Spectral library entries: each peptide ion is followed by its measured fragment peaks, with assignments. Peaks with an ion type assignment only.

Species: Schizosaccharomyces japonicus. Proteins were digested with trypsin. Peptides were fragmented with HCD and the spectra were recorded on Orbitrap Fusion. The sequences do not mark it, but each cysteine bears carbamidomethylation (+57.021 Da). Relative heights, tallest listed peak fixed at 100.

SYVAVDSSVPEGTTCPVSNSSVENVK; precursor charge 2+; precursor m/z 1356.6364
251.103; 19 <b_2>
350.171; 46 <b_3>
360.225; 15 <y_3>
385.210; 15 <int(VAVD)>
403.198; 20 <b_4-H2O>
421.209; 77 <b_4>
489.267; 27 <y_4>
492.282; 16 <a_5>
502.268; 27 <b_5-H2O>
520.278; 65 <b_5>
617.294; 14 <b_6-H2O>
635.305; 44 <b_6>
646.254; 12 <int(PEGTTC)>
675.368; 17 <y_6>
704.327; 23 <b_7-H2O>
722.336; 33 <b_7>
762.401; 31 <y_7>
791.359; 73 <b_8-H2O>
809.369; 38 <b_8>
876.440; 19 <y_8>
890.426; 100 <b_9-H2O>
902.924; 35 <y_17^2>
903.424; 52 <y_17^2 M+1>
908.434; 18 <b_9>
963.474; 50 <y_9>
1159.594; 45 <y_11>
Est. probability: 99%

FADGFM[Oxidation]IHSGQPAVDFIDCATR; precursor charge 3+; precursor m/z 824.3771
120.080; 17 <imm. F>
191.117; 19 <a_2>
219.112; 11 <b_2>
334.140; 8 <b_3>
383.193; 11 <int(PAVD)>
507.234; 19 <y_4>
604.264; 19 <b_11^2>
622.261; 42 <y_5>
632.803; 40 <y_11^2>
652.792; 7 <b_12^2>
688.308; 25 <b_13^2>
735.344; 37 <y_6>
737.842; 9 <b_14^2>
795.356; 9 <b_15^2>
837.384; 12 <y_15^2>
882.413; 39 <y_7>
967.456; 11 <y_17^2>
997.440; 100 <y_8>
1069.490; 10 <y_19^2>
1069.996; 14 <y_19^2 M+1>
1095.005; 9 <y_20-CH4SO^2>
1096.505; 50 <y_9>
1118.492; 11 <y_20-NH3^2>
1127.003; 28 <y_20^2>
1162.515; 9 <y_21^2>
1167.541; 11 <y_10>
1207.517; 36 <b_11>
1264.595; 27 <y_11>
Est. probability: 99%

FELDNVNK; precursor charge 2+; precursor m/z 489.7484
120.080; 49 <imm. F>
129.102; 4 <y_1-H2O>
249.123; 54 <a_2>
261.155; 17 <y_2>
277.118; 37 <b_2>
343.159; 8 <int(LDN)>
360.225; 4 <y_3>
442.228; 6 <int(LDNV)>
474.267; 13 <y_4>
589.294; 32 <y_5>
702.378; 100 <y_6>
813.412; 11 <y_7-H2O>
831.421; 41 <y_7>
Est. probability: 99%